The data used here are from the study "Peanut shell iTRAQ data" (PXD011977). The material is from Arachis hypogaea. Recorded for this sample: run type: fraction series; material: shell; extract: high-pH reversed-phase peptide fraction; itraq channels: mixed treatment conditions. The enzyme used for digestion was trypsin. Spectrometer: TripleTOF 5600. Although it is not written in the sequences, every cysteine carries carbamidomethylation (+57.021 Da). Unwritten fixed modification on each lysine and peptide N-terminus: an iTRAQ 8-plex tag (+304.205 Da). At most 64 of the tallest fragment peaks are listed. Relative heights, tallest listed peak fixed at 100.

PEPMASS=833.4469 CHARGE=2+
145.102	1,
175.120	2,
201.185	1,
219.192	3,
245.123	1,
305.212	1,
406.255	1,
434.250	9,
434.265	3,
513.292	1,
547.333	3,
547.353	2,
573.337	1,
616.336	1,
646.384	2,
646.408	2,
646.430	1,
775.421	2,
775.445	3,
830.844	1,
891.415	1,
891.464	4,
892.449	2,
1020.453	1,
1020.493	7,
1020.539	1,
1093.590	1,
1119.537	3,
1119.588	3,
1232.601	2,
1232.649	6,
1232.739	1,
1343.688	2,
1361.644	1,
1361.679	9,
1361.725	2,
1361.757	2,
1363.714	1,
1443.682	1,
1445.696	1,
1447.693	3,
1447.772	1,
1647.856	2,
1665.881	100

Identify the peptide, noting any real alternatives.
{"ELVEGSSSPTLSR": 0.99}

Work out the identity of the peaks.
- 175.120: y1
- 573.337: y5
- 891.464: y9
- 1020.493: y10
- 1232.649: y12
- 434.250: b1
- 547.333: b2
- 646.408: b3
- 775.445: b4
- 245.123: y2-NH3
- 406.255: a1
- 305.212: whole tag

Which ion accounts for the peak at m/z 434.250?
m/z 434.250 = b1; the first residue (E), charge 1+.

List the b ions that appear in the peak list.
b1, b2, b3 and b4.

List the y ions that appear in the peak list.
y1, y5, y9, y10 and y12.